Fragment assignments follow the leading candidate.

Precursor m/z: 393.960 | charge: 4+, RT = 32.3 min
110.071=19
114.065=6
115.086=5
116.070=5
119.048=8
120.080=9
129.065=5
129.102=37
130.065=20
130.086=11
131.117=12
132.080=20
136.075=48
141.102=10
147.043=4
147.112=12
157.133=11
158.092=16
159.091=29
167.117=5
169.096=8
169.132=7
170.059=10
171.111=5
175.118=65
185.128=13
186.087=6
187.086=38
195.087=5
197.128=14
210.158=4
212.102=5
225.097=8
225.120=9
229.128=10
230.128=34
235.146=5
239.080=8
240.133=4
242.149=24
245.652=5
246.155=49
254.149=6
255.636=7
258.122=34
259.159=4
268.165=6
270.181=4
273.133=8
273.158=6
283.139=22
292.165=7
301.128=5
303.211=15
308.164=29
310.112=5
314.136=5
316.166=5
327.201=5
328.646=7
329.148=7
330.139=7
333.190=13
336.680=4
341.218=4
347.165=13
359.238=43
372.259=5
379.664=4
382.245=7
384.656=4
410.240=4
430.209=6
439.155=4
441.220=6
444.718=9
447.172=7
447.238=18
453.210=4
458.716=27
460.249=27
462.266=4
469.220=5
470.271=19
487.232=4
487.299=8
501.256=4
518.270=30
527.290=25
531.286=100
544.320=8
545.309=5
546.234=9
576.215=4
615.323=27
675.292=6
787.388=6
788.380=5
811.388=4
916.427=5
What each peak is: 175.12 y1, 246.16 y2, 359.24 y3, 487.30 y4, 544.32 y5, 242.15 b2, 341.22 b3, 336.68 b6 2+, 787.39 b7, 916.43 b8, 458.72 b8 2+, 158.09 y1-NH3, 229.13 y2-NH3, 470.27 y4-NH3, 527.29 y5-NH3, 225.12 b2-NH3, 518.27 b5-NH3, 310.11 int. GHD, 439.16 int. GHDE, 447.17 int. HGHD, 110.07 imm(H)
What it could be:
1. IQVHGHDELGQLAR: high
Modified residues: none | Chemical formula: C67H109N23O21 | Calculated mass: 1571.8168 Da | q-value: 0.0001 | Protein's organism: Nitrospira moscoviensis | Residues the ladder does not order: I1-Q2, H4-H6

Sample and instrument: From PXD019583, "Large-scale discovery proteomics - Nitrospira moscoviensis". The origin of the sample is Nitrospira moscoviensis. Sample conditions: run type: fraction series; strain: M-1; genome: NZ_CP011801.1; material: cells; medium: NOB mineral salts medium with nitrite; setting: membrane bioreactor, steady state; extract: soluble protein fraction, high pH reversed-phase fractionated; fraction: high pH fraction 4. Peptides were generated by digestion with trypsin. Spectra from Q Exactive.